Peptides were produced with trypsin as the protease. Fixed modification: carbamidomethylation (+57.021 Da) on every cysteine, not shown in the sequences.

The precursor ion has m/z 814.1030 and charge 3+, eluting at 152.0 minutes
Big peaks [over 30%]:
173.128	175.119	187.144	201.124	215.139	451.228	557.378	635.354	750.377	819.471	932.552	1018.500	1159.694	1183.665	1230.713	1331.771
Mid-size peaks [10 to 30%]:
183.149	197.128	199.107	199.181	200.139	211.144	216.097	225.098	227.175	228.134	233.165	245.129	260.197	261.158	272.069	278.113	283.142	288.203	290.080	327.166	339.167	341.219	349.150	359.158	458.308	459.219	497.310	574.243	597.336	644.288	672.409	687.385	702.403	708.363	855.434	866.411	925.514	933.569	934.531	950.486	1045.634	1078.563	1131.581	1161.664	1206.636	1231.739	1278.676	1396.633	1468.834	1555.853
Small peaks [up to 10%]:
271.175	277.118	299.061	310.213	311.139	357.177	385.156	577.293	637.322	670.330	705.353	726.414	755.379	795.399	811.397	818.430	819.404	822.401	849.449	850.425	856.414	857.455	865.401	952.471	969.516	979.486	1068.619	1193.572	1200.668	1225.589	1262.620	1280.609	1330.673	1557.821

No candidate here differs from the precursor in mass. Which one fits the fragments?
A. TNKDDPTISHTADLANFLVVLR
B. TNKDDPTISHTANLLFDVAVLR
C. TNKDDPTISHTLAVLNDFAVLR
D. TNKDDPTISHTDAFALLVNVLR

B = TNKDDPTISHTANLLFDVAVLR.

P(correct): 99%
Ions assigned: y(1) 175.12 | b(2) 216.10 | y(2)-NH3 271.18 | y(2) 288.20 | b(3)-NH3 327.17 | internal NLL 341.22 | internal KDD 359.16 | y(4) 458.31 | b(4) 459.22 | y(5) 557.38 | b(5) 574.24 | y(6) 672.41 | y(13)-NH3++ 726.41 | b(15)++ 811.40 | y(7) 819.47 | y(17)-NH3++ 925.51 | y(8) 932.55 | b(19)-H2O++ 1018.50 | y(9) 1045.63 | y(10) 1159.69 | y(11) 1230.71 | y(12) 1331.77 | y(13) 1468.83 | y(14) 1555.85